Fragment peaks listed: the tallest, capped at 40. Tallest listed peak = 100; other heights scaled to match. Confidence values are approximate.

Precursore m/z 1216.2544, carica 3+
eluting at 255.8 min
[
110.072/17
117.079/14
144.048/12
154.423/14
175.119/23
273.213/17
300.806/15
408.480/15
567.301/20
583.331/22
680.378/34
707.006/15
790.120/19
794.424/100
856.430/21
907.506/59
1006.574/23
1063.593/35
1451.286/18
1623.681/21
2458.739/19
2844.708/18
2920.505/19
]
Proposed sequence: (+229.16)-SSYLNIVGLVGSIDNDFC(+45.99)GTDMTIGTDSALHR [90%]
PTMs: a TMT 6/10/11-plex tag on the N-terminus and methylthio (MMTS) blocking on C18 | Molecular formula: C152[13C]4H249N40[15N]O53S3 | Calculated monoisotopic mass: 3645.7316 Da | Error: +2.7 ppm | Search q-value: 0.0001 | Protein: ATP-dependent 6-phosphofructokinase, muscle type (PFKM, P00511) | Position in protein: 153-184 | Species: Oryctolagus cuniculus
Peak assignments:
[
110.072/17 <imm(H)>
117.079/14 <?>
144.048/12 <?>
154.423/14 <?>
175.119/23 <y1>
273.213/17 <?>
300.806/15 <?>
408.480/15 <?>
567.301/20 <b3>
583.331/22 <y5>
680.378/34 <b4>
707.006/15 <?>
790.120/19 <?>
794.424/100 <b5>
856.430/21 <y8>
907.506/59 <b6>
1006.574/23 <b7>
1063.593/35 <b8>
1451.286/18 <?>
1623.681/21 <y15>
2458.739/19 <?>
2844.708/18 <?>
2920.505/19 <?>
]

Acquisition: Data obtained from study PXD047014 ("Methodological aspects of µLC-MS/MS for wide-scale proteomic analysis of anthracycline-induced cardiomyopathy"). The biological material was derived from Oryctolagus cuniculus. Experimental condition: strain: New Zealand White; material: left ventricular myocardium; tmt channels: daunorubicin-treated and saline control, 3 animals each. Proteolysis: trypsin. The peptide ions were fragmented by HCD; the mass spectrometer was Q Exactive.